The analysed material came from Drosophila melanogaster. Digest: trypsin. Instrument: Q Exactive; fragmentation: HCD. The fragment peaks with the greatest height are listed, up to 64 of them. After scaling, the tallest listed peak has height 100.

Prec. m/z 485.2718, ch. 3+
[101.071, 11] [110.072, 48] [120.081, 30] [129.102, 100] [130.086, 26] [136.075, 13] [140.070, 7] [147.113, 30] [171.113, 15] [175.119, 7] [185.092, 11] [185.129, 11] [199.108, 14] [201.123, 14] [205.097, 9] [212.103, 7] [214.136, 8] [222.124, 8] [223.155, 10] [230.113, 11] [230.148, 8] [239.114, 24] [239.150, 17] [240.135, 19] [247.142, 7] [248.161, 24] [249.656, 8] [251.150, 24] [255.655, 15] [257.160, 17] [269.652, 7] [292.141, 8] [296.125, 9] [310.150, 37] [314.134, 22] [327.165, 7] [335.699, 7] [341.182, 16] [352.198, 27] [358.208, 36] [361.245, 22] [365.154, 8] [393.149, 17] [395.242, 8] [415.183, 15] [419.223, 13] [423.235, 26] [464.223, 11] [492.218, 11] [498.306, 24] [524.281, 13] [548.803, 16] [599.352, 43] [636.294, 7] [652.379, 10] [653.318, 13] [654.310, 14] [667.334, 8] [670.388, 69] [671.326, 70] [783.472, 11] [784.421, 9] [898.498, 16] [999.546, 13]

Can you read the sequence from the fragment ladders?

Precursor: m/z 485.2718; charge: 3+; neutral mass: 1452.794 Da.

y-ion series, C-terminus onward, starting at 19.018 (water plus a proton):
y1 147.113: +128.095 = K
y2 248.161: +101.048 = T
y3 361.245: +113.084 = L/I
y4 498.306: +137.061 = H
y5 599.352: +101.046 = T
y6 670.388: +71.036 = A
y7 783.472: +113.084 = L/I
y8 898.498: +115.026 = D
y9 999.546: +101.048 = T
Difference between MH+ and the last y ion: 454.25 = an unread stretch

b series from the N-terminal end, starting value H+ (1.007):
b2 257.160: +256.153 = tentatively K + Q, order unknown
b3 358.208: +101.048 = T
b? 784.421: +426.213 = an unread stretch

Given the precursor mass, the b ion at 358.208 and the y ion at 999.546 break bonds that are 97.05 apart: P

Reading, N- to C-terminus: [gap 256.153]TPTDLATHLTK (unresolved stretches are given as masses). L = Leu or Ile.

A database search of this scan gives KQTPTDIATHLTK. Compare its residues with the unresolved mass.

- KQ: calculated 256.154, observed 256.153
Total: 1452.794 Da calculated, 1452.794 Da from the precursor.

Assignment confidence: 0.99
Assignments:
101.071 Q immonium
110.072 H immonium
120.081 b2-H2O 2+
129.102 y1-H2O
130.086 y1-NH3
147.113 y1
171.113 int. TP-CO
185.129 int. IA
199.108 int. TP
212.103 int. QT-H2O
223.155 int. HL-CO
230.113 int. QT
230.148 y2-H2O
239.114 int. TH
239.150 b2-H2O
240.135 b2-NH3
248.161 y2
249.656 y4 2+
251.150 int. HL
257.160 b2
269.652 b5-H2O 2+
292.141 int. ATH-H2O
296.125 int. PTD-H2O
310.150 int. ATH
314.134 int. PTD
327.165 b6-H2O 2+
335.699 y6 2+
341.182 b3-NH3
352.198 int. THL
358.208 b3
361.245 y3
415.183 int. TPTD
419.223 b8-H2O 2+
423.235 int. IATH
498.306 y4
548.803 y10 2+
599.352 y5
652.379 y6-H2O
654.310 b6-NH3
670.388 y6
783.472 y7
784.421 b7
898.498 y8
999.546 y9